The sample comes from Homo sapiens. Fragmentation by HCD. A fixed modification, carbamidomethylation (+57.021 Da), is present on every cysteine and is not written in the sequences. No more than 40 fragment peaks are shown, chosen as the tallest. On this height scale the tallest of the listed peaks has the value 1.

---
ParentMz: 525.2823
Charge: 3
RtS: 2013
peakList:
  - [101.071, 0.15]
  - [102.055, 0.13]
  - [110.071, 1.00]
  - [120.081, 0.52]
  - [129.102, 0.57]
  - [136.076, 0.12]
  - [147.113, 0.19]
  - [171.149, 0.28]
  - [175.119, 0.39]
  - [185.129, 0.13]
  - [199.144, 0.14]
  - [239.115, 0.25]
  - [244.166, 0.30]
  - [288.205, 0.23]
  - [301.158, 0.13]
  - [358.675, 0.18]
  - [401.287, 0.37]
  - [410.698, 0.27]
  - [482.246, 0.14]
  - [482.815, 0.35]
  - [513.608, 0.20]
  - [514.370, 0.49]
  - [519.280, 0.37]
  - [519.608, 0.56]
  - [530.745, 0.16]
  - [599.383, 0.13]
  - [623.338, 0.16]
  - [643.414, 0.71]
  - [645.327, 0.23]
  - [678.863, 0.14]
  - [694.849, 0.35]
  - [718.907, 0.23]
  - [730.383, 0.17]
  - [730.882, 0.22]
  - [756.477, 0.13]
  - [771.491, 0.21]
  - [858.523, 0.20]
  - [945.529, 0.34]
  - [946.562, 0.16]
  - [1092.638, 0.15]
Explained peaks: imm(Q) = 101.071 | imm(E) = 102.055 | imm(H) = 110.071 | imm(F) = 120.081 | y1 = 175.119 | b2 = 239.115 | y2 = 288.205 | b6++ = 358.675 | y3 = 401.287 | y4 = 514.370 | prec-H2O+++ = 519.280 | prec-NH3+++ = 519.608 | b9++ = 530.745 | y5 = 643.414 | y8 = 945.529
Suggested sequence: HTDKFSSQELILR
Confidence: firm
PTMs: none; Molecular formula: C69H112N20O22; Precursor mass error: -0.6 ppm; Intensity explained: 52%; Bond coverage: 8 of 12; Organism: Homo sapiens; Order not fixed by the main ion series: H1-T2, D3-F5, S7-Q8